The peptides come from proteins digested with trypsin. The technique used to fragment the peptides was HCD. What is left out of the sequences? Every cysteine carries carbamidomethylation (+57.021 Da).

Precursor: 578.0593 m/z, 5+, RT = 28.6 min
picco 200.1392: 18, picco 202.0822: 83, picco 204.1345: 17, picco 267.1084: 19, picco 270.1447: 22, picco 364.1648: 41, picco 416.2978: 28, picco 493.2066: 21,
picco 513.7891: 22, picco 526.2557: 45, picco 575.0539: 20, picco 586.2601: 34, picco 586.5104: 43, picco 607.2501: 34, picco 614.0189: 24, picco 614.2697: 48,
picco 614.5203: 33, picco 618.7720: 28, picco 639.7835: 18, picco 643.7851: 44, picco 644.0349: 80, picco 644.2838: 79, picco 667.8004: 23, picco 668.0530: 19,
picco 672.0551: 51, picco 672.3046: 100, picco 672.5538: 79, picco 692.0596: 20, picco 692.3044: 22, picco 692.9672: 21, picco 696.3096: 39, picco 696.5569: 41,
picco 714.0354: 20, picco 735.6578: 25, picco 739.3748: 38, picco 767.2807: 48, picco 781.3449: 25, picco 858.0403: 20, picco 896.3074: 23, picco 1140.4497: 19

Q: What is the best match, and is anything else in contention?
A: SNLTEHEHFHTREKPFECNECGK
Est. probability: 0.99
Not ruled out: none

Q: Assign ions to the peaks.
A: 202.0822 (b2), 204.1345 (y2), 364.1648 (y3), 493.2066 (y4), 607.2501 (y5), 735.6578 (y17+++), 767.2807 (y6), 781.3449 (y18+++), 858.0403 (y20+++), 1140.4497 (y9)

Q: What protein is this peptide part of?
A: Zinc finger protein OZF (ZNF146, Q15072), residues 29 to 51.

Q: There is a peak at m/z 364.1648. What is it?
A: The ion y3 accounts for m/z 364.1648: the last 3 residues (CGK), charge 1+.